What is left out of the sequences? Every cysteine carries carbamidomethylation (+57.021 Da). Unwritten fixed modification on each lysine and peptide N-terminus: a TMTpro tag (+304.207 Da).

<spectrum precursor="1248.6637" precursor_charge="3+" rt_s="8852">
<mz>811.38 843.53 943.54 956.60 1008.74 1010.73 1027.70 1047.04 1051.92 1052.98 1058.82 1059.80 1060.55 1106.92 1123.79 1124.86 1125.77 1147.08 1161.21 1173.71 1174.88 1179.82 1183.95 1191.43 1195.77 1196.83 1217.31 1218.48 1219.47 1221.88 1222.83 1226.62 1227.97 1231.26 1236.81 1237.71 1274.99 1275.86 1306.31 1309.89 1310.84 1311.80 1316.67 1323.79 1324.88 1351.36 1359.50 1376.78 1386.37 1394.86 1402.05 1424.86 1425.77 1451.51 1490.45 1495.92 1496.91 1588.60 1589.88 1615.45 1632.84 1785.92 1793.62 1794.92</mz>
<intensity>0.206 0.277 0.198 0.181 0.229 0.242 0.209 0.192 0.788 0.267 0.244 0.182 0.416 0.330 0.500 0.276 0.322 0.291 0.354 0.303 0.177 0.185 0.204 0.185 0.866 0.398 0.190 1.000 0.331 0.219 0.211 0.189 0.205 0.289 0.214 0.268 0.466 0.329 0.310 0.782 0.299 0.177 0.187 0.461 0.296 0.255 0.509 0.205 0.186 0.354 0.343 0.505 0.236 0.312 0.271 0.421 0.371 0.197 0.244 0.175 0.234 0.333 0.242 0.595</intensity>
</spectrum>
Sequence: YTLEQALLSASQEIEMHADNPAAIQTVVLQR, probability 99%
Mods: only the fixed ones; Molecular formula: C157[13C]7H268N42[15N]2O53S; Monoisotopic mass: 3742.9525 Da; Error: +4.5 ppm; Explained intensity: 48%; Bond coverage: 14 of 30; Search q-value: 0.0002; Source protein: Pleckstrin homology domain-containing family A member 5 (PLEKHA5, Q9HAU0); Location: 664-694; Taxon: Homo sapiens
Ion assignments: 1218.48 (b19^2); 1195.77 (y11); 1309.89 (y12); 1359.50 (b22^2); 1424.86 (y13); 1123.79 (b7); 1323.79 (b9 or b21^2); 1495.92 (y14); 1196.83 (y11+i); 1496.91 (y14+i); 1394.86 (b10 or b23^2); 1785.92 (b30^2); 1451.51 (b24^2); 1310.84 (y12+i); 843.53 (y7); 1124.86 (b7+i); 1010.73 (b6 or y9-NH3); 1425.77 (y13+i); 1632.84 (y15); 1236.81 (b8); 1027.70 (y9); 811.38 (b4); 1376.78 (b10-H2O); 1588.60 (y29^2); 956.60 (y8); 1615.45 (b27^2)

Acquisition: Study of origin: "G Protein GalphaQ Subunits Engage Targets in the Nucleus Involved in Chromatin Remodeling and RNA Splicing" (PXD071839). Sampled organism(s): Homo sapiens. Digestion: trypsin. Setup: Orbitrap Fusion, CID. MS2 resolution: low (0.5 m/z tolerance).